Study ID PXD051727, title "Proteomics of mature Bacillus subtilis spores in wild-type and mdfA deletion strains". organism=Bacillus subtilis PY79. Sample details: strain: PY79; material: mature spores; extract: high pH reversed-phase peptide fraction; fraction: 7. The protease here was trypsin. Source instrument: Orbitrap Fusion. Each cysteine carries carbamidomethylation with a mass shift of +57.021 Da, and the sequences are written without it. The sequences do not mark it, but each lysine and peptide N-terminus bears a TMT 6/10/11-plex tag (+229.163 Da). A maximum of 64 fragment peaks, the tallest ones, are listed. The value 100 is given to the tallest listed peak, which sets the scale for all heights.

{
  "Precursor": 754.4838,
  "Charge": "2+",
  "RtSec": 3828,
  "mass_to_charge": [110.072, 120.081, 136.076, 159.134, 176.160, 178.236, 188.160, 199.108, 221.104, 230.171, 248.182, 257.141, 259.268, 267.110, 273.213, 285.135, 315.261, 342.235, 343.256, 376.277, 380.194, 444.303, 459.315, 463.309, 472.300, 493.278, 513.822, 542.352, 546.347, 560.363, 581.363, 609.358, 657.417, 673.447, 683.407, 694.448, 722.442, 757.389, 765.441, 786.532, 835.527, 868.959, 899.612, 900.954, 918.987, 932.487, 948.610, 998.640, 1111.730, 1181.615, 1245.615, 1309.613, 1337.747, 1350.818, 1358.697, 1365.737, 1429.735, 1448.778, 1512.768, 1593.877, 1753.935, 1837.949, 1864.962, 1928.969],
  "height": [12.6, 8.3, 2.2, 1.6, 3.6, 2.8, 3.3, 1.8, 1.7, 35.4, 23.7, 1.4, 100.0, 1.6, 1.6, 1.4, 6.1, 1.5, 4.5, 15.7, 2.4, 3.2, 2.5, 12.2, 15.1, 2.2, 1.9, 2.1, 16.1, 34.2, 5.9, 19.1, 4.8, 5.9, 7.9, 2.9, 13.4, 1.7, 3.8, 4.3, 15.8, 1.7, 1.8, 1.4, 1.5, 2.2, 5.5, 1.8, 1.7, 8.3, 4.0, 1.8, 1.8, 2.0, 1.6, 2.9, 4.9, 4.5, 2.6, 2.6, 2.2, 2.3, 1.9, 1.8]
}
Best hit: IEHILIPSK, near certain
PTMs: only the fixed ones; Formula: C65[13C]8H124N14[15N]2O17; Calculated monoisotopic mass: 1506.9539 Da; Error: -0.6 ppm; Share of listed intensity explained: 47%; Backbone bonds with an ion: 8 of 8; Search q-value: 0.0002; Organism: Bacillus subtilis; Precursor neutral mass: 1506.953 Da; Order not fixed by the main ion series: none
Annotation: {"376.277": "y1", "463.309": "y2", "560.363": "y3", "673.447": "y4", "786.532": "y5", "899.612": "y6", "343.256": "b1", "472.300": "b2", "609.358": "b3", "722.442": "b4", "835.527": "b5", "948.610": "b6", "542.352": "y3-H2O", "315.261": "a1", "444.303": "a2", "581.363": "a3", "694.448": "a4", "380.194": "internal EHI", "493.278": "internal EHIL", "110.072": "Imm-H", "230.171": "tag ion"}